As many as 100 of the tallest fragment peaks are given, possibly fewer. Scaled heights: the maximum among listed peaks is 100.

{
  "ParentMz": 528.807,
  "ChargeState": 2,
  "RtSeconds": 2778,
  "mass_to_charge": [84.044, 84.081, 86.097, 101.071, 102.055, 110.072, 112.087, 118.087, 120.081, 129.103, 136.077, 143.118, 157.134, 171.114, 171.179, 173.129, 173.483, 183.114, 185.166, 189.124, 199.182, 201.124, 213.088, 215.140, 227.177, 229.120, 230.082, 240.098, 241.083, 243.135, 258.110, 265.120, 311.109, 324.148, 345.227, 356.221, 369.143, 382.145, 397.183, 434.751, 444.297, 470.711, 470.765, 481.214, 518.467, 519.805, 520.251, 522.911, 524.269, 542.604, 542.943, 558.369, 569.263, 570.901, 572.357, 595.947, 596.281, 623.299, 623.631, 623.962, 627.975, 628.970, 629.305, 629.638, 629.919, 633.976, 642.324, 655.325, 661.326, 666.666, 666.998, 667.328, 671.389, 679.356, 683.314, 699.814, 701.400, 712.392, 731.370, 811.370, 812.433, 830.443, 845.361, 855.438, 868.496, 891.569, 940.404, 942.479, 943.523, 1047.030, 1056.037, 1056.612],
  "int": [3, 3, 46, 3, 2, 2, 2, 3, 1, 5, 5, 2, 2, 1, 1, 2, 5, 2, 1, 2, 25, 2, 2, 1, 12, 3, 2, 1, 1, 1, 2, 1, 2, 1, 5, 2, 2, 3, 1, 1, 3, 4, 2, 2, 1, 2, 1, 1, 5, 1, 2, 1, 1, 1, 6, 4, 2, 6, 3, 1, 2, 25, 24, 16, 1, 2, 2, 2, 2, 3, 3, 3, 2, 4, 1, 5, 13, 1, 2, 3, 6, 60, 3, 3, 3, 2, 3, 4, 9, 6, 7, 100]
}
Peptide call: ILEENIRVA - moderate; LLEQEVRAV - very weak
The fragments do not clearly separate these candidates.
Observed mass: 1055.599 Da
Fragment assignments (first sequence): {"parent": 1056.612, "y7": 830.443, "L/I immonium": 86.097, "a2": 199.182, "y6": 701.400, "b2": 227.177, "y8": 943.523, "y5": 572.357, "y7-H2O": 812.433, "y3": 345.227, "E-H2O immonium": 84.044, "b7": 868.496, "y2": 189.124, "parent-H2O++": 519.805, "E immonium": 102.055, "R-NH3 immonium": 112.087, "b3": 356.221, "b6": 712.392, "b7++": 434.751, "y2-H2O": 171.114}
Further peaks fit a co-eluting peptide: YM[Oxidation]AVTTQEV, charge 2, m/z 529.25; its peaks: y1 118.087, b2 311.109, b3 382.145, b4 481.214, b6 683.314, b7 811.370

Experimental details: This one is from Homo sapiens. Recorded for this sample: run type: fraction series; strain: SK-N-MC expressing HLA-A*02:01; material: cells; health: Ewing sarcoma; treatment: untreated; extract: HLA class I peptides (bb7.2 immunoprecipitation); fraction: 5. Undigested sample; no protease applied. Measurements were performed with Orbitrap Fusion as the instrument.